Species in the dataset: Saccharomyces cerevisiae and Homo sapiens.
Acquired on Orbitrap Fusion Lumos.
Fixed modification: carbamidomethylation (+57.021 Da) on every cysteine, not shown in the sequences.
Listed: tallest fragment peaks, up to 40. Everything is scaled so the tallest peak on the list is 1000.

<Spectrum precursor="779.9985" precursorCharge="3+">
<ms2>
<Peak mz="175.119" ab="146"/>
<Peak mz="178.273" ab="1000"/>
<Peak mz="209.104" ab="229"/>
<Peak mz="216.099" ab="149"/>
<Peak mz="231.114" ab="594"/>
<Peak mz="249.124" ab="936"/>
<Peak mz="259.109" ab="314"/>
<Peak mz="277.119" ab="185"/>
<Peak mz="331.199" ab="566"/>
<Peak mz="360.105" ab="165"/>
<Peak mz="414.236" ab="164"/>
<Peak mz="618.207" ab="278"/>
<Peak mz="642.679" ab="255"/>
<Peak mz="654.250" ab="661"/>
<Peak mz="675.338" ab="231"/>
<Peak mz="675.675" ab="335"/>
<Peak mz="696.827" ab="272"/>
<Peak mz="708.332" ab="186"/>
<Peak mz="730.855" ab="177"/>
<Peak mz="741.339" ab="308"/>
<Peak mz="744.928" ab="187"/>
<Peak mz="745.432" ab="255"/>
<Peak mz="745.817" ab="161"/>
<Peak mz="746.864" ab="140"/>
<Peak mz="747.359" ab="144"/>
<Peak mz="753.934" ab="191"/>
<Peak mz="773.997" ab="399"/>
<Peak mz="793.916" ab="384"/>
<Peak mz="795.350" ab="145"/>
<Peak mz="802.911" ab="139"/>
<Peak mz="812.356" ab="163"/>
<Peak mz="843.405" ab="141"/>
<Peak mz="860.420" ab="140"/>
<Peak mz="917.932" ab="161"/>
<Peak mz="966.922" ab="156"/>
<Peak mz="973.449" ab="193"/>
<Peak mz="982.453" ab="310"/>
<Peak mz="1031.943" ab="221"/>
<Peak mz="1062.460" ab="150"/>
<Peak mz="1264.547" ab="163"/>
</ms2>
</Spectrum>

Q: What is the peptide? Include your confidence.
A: EFEDDLVKESSSCGKDT[Phospho]PSK
Confidence in the match: fairly confident, 90%
Other possibilities: none

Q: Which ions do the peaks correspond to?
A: a2 at 249.124 | b2-H2O at 259.109 | b2 at 277.119 | y3 at 331.199 | int EDD at 360.105 | y4-H3PO4 at 414.236 | b5-H2O at 618.207 | y13-H3PO4^2 at 696.827 | y13^2 at 745.817 | parent-H2O^3 at 773.997 | y14^2 at 795.350 | y15-H3PO4^2 at 802.911 | y7 at 812.356 | y16-H3PO4^2 at 860.420 | y17-H3PO4^2 at 917.932 | y17^2 at 966.922 | y18-H3PO4^2 at 982.453 | y12-H3PO4 at 1264.547